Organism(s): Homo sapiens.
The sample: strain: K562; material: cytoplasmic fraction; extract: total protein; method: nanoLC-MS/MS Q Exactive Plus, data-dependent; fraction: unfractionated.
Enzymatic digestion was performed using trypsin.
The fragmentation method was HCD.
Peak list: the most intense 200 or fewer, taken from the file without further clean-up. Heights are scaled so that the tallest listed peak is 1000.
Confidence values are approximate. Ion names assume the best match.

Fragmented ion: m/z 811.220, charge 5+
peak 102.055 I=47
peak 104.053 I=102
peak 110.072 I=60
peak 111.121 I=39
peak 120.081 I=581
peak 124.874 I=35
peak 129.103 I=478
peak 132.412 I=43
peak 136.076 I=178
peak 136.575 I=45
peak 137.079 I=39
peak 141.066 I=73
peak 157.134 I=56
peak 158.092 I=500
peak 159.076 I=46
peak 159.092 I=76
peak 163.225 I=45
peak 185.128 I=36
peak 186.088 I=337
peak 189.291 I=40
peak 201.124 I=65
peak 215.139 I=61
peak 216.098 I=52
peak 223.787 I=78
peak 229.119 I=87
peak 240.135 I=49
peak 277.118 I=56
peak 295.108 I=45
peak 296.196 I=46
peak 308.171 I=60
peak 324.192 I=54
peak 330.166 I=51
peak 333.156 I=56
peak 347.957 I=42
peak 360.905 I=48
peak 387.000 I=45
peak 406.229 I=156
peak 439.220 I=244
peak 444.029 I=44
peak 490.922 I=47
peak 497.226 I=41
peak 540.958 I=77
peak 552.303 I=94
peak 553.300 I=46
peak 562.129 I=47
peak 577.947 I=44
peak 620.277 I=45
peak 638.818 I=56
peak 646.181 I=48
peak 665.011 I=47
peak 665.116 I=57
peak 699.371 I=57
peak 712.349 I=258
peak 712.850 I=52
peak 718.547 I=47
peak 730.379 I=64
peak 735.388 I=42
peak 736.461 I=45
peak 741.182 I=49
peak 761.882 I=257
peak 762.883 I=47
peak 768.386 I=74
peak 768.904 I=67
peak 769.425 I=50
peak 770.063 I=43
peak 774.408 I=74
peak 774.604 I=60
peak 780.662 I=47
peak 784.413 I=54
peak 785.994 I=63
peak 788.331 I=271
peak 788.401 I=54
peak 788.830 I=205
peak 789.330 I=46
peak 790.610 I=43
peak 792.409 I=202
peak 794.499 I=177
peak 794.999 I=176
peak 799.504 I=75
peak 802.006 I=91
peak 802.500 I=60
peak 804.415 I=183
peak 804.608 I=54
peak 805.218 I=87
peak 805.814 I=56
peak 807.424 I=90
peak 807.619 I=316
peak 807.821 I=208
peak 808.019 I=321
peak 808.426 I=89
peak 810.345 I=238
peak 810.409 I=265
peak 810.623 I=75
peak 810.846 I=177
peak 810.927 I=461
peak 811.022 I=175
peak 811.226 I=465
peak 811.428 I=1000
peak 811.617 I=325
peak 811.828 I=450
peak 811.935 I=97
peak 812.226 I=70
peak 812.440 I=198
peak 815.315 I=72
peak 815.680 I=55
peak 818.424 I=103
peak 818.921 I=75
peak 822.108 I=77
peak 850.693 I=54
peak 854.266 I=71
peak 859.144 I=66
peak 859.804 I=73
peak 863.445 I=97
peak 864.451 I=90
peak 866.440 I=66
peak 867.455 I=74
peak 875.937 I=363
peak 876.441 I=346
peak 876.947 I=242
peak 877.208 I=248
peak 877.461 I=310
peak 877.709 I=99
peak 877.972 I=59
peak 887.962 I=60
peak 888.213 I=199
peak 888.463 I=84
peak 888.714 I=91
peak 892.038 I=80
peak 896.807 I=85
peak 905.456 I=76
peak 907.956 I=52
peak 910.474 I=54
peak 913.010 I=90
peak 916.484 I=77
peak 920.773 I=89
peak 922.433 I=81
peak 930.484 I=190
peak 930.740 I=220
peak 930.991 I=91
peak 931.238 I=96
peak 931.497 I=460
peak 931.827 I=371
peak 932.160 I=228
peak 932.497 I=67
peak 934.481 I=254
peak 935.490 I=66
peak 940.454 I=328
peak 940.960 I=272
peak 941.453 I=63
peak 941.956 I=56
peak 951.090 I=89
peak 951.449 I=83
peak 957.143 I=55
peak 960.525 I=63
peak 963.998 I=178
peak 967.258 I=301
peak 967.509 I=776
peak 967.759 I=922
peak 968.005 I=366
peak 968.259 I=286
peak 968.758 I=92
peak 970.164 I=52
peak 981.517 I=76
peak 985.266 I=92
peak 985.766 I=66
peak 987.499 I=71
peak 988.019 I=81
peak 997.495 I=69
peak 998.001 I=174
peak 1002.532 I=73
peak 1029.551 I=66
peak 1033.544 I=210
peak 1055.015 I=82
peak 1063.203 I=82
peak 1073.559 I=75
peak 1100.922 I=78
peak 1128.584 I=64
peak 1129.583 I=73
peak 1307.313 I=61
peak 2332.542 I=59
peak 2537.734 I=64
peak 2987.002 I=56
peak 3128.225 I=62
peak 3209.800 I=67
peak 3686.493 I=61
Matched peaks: 102.06 (immonium E), 104.05 (immonium M), 110.07 (immonium H), 120.08 (immonium F), 129.10 (y1-H2O), 158.09 (a2), 159.09 (y3-H2O^2), 186.09 (b2), 308.17 (internal GLH), 330.17 (internal SEI), 333.16 (b3), 406.23 (y4), 735.39 (y7), 774.41 (y8-H2O), 784.41 (y22^3), 792.41 (y8), 807.62 (prec-H2O^5), 807.82 (prec-NH3^5), 808.02 (prec-NH3^5 iso1), 822.11 (y23^3), 859.80 (y24^3), 863.45 (y9), 864.45 (y9 iso1), 875.94 (y17^2), 876.44 (y17^2 iso1), 876.95 (y17^2 iso2), 916.48 (y10-H2O), 934.48 (y10), 935.49 (y10 iso1), 981.52 (b9), 1033.54 (y11), 1128.58 (b10), 1129.58 (b10 iso1)
Rank 1: NAFGLHLIDFMSEILKQKDTEPTN(deam)FKVAAGTLDASTK 60%; alternatively NAFGLHLIDFMSEILKQ(deam)KDTEPTNFKVAAGTLDASTK 25%; alternatively something unlisted 15%
Localization is not certain.
Species: Homo sapiens | Precursor neutral mass: 4051.064 Da